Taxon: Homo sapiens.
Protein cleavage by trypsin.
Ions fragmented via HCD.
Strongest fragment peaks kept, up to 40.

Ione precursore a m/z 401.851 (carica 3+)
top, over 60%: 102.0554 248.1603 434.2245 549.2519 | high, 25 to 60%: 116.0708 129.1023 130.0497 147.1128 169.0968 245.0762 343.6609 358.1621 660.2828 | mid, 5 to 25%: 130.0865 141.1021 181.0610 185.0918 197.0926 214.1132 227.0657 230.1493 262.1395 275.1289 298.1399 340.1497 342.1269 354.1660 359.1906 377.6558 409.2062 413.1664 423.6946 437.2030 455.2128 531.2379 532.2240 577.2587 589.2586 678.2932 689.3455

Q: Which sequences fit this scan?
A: EDLPAEN(deam)GETK - 99%

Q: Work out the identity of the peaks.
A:
- a1, 102.0554
- y5, 549.2519
- y2, 248.1603
- y4, 434.2245
- y1, 147.1128
- b2, 245.0762
- y1-H2O, 129.1023
- y2-NH3++, 116.0708
- y6-H2O, 660.2828
- internal-PA, 169.0968
- b3, 358.1621
- y1-NH3, 130.0865
- b4-H2O, 437.2030
- y6, 678.2932
- b3-H2O, 340.1497
- internal-PA-CO, 141.1021
- y5++, 275.1289
- b4, 455.2128
- y3-H2O, 359.1906
- b2-H2O, 227.0657
- internal-PAE, 298.1399
- internal-PAEN(deam), 413.1664
- y5-H2O, 531.2379
- y8++, 423.6946
- y2-H2O, 230.1493
- y5-NH3, 532.2240

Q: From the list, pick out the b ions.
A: b2, b3 and b4.

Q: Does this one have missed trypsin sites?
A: No missed sites.

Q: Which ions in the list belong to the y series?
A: y1, y2, y4, y5, y6 and y8.